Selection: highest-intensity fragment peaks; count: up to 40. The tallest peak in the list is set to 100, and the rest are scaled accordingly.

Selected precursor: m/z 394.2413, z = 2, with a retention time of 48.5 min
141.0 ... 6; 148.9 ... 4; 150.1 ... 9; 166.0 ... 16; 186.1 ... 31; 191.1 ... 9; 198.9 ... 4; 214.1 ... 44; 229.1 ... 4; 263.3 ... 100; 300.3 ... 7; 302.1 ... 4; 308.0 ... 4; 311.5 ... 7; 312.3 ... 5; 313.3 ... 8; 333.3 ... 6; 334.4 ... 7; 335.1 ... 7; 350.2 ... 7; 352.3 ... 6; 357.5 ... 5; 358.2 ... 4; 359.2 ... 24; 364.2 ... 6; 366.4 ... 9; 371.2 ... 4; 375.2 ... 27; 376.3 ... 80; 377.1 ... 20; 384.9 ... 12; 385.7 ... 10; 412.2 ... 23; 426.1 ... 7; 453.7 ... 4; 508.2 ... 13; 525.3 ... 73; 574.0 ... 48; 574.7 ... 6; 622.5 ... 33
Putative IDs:
#1 NVVVLPF (98%)
Formula: C39H62N8O9
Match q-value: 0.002
Protein match: ABC transporter substrate-binding protein (FXB42_10660, A0A5D0WLT4)
Residues: 325-331
Organism: Acetobacterium wieringae
Peptide ends: one end was not made by the enzyme
Marked peaks:
141.0 ... 6 (none); 148.9 ... 4 (none); 150.1 ... 9 (none); 166.0 ... 16 (y1); 186.1 ... 31 (a2); 191.1 ... 9 (none); 198.9 ... 4 (none); 214.1 ... 44 (b2); 229.1 ... 4 (none); 263.3 ... 100 (y2); 300.3 ... 7 (none); 302.1 ... 4 (none); 308.0 ... 4 (none); 311.5 ... 7 (none); 312.3 ... 5 (none); 313.3 ... 8 (b3); 333.3 ... 6 (none); 334.4 ... 7 (none); 335.1 ... 7 (none); 350.2 ... 7 (none); 352.3 ... 6 (none); 357.5 ... 5 (none); 358.2 ... 4 (y3-H2O); 359.2 ... 24 (y3-NH3); 364.2 ... 6 (none); 366.4 ... 9 (none); 371.2 ... 4 (none); 375.2 ... 27 (none); 376.3 ... 80 (y3); 377.1 ... 20 (y3 iso1); 384.9 ... 12 (none); 385.7 ... 10 (none); 412.2 ... 23 (b4); 426.1 ... 7 (none); 453.7 ... 4 (none); 508.2 ... 13 (b5-NH3); 525.3 ... 73 (b5); 574.0 ... 48 (y5); 574.7 ... 6 (none); 622.5 ... 33 (b6)

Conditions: The study's record names Acetobacterium wieringae and Anaerotignum neopropionicum DSM 3847. Conditions of this sample: strain: Acetobacterium wieringae strain JM + Anaerotignum neopropionicum DSM 3847; material: cell pellet; treatment: carbon monoxide with 20 mM acetate; medium: basal medium with 1 mM formate, 0.1 g/L yeast extract, 20 mM acetate, CO/N2/CO2 (50:30:20) headspace; time: day 15; extract: SDS lysate, in-gel trypsin digest; fraction: gel slice 3. The protease here was trypsin. Instrument: LTQ Orbitrap; fragmentation: CID. Fragment masses are of low resolution, good to about 0.5 m/z.